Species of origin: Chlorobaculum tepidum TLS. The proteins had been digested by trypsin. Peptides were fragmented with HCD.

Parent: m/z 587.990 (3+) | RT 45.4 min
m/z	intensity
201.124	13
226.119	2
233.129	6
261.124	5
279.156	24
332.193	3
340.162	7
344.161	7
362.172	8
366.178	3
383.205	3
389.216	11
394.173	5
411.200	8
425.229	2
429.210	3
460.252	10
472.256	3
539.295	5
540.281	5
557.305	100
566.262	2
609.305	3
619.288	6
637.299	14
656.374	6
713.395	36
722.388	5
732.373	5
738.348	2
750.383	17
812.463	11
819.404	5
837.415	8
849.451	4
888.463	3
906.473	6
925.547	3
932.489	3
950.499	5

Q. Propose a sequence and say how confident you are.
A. VTPYTFGALVGVPAGNAK (confidence 0.99)

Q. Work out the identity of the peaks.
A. 201.12: b2, 226.12: internal-PAG, 233.13: internal-PY-CO, 261.12: internal-PY, 279.16: y6++, 332.19: y3, 340.16: internal-PAGN, 344.16: internal-TPY-H2O, 362.17: internal-TPY, 389.22: y4, 411.20: internal-PAGNA, 460.25: y5, 540.28: y6-NH3, 557.31: y6, 566.26: internal-PYTFG, 637.30: internal-PYTFGA, 656.37: y7, 713.40: y8, 812.46: y9, 819.40: b8-H2O, 837.42: b8, 925.55: y10, 932.49: b9-H2O, 950.50: b9